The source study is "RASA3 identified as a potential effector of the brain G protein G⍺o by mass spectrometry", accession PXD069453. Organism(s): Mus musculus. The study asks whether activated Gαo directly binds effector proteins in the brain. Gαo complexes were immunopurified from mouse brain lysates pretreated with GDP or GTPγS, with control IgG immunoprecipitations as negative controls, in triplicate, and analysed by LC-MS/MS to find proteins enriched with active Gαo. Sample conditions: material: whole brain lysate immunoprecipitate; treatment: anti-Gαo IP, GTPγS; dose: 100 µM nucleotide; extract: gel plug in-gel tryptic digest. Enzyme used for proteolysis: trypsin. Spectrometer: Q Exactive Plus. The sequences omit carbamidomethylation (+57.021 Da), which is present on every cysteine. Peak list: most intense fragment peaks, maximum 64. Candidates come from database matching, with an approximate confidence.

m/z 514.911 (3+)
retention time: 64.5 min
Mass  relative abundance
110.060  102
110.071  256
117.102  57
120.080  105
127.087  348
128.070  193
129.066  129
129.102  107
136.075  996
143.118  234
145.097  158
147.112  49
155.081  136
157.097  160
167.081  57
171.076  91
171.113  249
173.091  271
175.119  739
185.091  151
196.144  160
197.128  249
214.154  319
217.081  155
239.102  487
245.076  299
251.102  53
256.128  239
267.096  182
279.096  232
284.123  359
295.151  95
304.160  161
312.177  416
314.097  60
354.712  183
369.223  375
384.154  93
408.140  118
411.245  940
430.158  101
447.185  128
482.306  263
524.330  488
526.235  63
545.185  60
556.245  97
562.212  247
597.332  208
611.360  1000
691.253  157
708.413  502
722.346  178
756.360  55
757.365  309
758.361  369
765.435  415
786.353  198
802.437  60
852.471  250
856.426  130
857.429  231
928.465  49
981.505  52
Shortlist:
1. [+26.0157]-QEYDESGPSIVHR (prob. 90%)
Modifications: an acetaldehyde adduct on the N-terminus; Calculated monoisotopic mass: 1541.7110 Da; Backbone bonds with an ion: 12 of 12; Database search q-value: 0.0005; Observed mass: 1541.711 Da
Assigned peaks: 611.360 y5 | 136.075 Imm-Y | 411.245 y3 | 175.119 y1 | 708.413 y6 | 524.330 y4 | 312.177 y2 | 765.435 y7 | 284.123 b2 | 127.087 a1 | 245.076 internal DE | 110.071 Imm-H | 852.471 y8 | 562.212 b4 | 256.128 a2 | 279.096 internal YD | 354.712 y6^2+ | 267.096 b2-17 | 157.097 internal PS-28 | 691.253 b5 | 217.081 internal ES | 185.091 internal PS | 155.081 b1 | 447.185 b3 | 408.140 internal EYD | 430.158 b3-17 | 295.151 y2-17 | 545.185 b4-17 | 167.081 internal PS-18 | 251.102 internal YD-28 | 981.505 y9